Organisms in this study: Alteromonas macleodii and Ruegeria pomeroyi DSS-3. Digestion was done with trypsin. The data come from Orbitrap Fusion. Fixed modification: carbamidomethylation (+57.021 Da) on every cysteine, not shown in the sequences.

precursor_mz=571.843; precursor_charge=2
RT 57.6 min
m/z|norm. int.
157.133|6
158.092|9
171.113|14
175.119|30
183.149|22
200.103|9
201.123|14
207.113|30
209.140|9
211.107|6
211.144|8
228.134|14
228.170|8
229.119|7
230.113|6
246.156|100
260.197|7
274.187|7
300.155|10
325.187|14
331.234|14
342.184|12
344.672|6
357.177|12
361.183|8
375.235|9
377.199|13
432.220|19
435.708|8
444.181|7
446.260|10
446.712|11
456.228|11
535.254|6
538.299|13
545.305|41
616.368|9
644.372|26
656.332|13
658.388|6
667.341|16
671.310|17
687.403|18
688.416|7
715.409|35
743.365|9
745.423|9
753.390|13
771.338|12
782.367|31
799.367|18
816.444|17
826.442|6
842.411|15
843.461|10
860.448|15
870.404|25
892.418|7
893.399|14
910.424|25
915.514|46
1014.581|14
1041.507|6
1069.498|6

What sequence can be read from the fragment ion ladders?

The precursor, m/z 571.843 with charge state 2+, has neutral mass 1141.671 Da.

With water plus a proton (19.018) as the starting point, the y ladder from the C-terminus reads:
y2 260.197: +241.179 = a gap that may be K + L/I (this step gives no order)
y3 331.234: +71.037 = A
y4 446.260: +115.026 = D
y6 616.368: +170.108 = a gap that may be A + V, or G + L/I (this step gives no order)
y7 687.403: +71.035 = A
y8 816.444: +129.041 = E
y9 915.514: +99.070 = V
y10 1014.581: +99.067 = V
Beyond the last y ion, up to the whole peptide (MH+): 128.10 = K

What the steps support is KVVEA{170.108}DA{241.179}; they leave the rest open.

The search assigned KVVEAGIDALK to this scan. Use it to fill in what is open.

170.108 Da is GI, whose residues add up to 170.106.
241.179 Da is LK, whose residues add up to 241.179.
The peptide's calculated mass is 1141.671 Da.

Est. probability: 0.99
Assigned peaks: 260.197 y(2) | 331.234 y(3) | 446.260 y(4) | 616.368 y(6) | 687.403 y(7) | 816.444 y(8) | 915.514 y(9) | 1014.581 y(10) | 228.170 b(2) | 211.144 b(2)-NH3